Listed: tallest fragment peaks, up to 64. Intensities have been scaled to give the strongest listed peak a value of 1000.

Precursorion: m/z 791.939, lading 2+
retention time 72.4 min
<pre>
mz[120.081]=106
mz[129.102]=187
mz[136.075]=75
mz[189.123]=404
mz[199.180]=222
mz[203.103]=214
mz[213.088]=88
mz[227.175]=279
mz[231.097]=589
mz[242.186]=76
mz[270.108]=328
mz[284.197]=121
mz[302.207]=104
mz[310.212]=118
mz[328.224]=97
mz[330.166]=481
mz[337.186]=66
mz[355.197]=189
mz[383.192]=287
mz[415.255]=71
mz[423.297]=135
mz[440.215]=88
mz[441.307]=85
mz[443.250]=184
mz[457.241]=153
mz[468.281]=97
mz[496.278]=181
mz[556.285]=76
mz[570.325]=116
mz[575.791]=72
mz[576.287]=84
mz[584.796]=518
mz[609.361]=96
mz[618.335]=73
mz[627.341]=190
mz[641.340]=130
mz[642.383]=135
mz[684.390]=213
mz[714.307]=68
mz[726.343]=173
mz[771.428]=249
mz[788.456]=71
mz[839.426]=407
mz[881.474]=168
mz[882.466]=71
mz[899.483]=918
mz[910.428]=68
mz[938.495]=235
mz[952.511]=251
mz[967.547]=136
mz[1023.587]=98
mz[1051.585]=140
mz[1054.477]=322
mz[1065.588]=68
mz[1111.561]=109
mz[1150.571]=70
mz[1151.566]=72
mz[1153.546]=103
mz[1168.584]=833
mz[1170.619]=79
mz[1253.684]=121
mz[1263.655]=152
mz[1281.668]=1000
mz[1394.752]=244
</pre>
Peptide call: TEVIKAEQPDGLILG 0.99
Modifications: none
Elemental formula: C70H119N17O24
Explained intensity: 69%
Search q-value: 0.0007
Taxon: Homo sapiens
Neutral mass: 1581.863 Da
Stretches of unproven order: T1-E2, K5-A6, P9-D10, L14-G15
Assignments:
- 189.123: y2
- 199.180: LI-CO internal
- 203.103: a2
- 213.088: b2-H2O
- 227.175: LI internal
- 231.097: b2
- 242.186: IK internal
- 270.108: PDG internal
- 284.197: y3-H2O
- 302.207: y3
- 330.166: b3
- 383.192: PDGL internal
- 415.255: a4
- 443.250: b4
- 457.241: KAEQ internal
- 496.278: PDGLI internal
- 556.285: b10 2+
- 575.791: b11-H2O 2+
- 576.287: b11-NH3 2+
- 584.796: b11 2+
- 609.361: PDGLIL internal
- 641.340: b12 2+
- 642.383: b6
- 684.390: y7
- 771.428: b7
- 881.474: b8-H2O
- 899.483: b8
- 1111.561: b10
- 1150.571: b11-H2O
- 1151.566: b11-NH3
- 1168.584: b11
- 1263.655: b12-H2O
- 1281.668: b12
- 1394.752: b13

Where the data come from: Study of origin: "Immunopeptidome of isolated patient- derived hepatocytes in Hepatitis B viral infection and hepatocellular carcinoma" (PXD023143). The analysed material came from Homo sapiens. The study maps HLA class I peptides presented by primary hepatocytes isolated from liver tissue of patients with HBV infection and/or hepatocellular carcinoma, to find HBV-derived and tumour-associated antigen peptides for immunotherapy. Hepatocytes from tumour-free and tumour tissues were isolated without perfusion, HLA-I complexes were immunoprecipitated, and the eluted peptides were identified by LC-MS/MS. Experimental condition: extract: HLA-I bound peptides (immunoprecipitation). No protease was used to prepare these peptides. The spectra come from Orbitrap Fusion Lumos, and fragmentation was by HCD.